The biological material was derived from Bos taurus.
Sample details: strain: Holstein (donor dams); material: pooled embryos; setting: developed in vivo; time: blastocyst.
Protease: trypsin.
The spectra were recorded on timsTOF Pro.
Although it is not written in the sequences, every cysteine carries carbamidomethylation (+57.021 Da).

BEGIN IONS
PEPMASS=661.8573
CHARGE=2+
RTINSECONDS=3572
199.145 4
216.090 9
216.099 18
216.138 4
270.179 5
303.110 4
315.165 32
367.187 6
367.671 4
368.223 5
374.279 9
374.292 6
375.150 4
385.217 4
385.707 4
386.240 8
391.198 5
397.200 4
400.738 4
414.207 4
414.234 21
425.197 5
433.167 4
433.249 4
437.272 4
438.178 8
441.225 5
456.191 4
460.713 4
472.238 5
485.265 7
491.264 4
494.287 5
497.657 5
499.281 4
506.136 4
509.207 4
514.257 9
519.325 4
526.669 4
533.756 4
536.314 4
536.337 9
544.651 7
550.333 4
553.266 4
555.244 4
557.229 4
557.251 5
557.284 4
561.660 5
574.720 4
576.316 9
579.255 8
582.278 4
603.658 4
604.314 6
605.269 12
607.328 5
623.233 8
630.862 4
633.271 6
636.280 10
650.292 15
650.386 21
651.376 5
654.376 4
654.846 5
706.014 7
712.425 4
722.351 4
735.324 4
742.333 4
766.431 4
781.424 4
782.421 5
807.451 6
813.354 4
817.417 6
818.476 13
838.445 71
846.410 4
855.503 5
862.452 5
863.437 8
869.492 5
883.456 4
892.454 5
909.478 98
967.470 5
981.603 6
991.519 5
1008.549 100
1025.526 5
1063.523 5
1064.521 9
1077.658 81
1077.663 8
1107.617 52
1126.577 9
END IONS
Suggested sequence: SQVVAGMNYLIK
Conf.: 99%
Modifications: none
Molecular formula: C59H99N15O17S
Precursor error: -4.8 ppm
Bond coverage: 8 of 11
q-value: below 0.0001
Order not shown by the fragments: S1-Q2, Y9-L10, I11-K12
Matched peaks: b2 at 216.099; VVA internal at 270.179; GMN internal at 303.110; b3 at 315.165; a4 at 386.240; NYL internal at 391.198; b4-NH3 at 397.200; b4 at 414.234; b5 at 485.265; y4-NH3 at 519.325; y4 at 536.337; y5 at 650.386; y6 at 781.424; y7 at 838.445; y8-NH3 at 892.454; y8 at 909.478; y9-NH3 at 991.519; y9 at 1008.549; b10 at 1063.523; y10 at 1107.617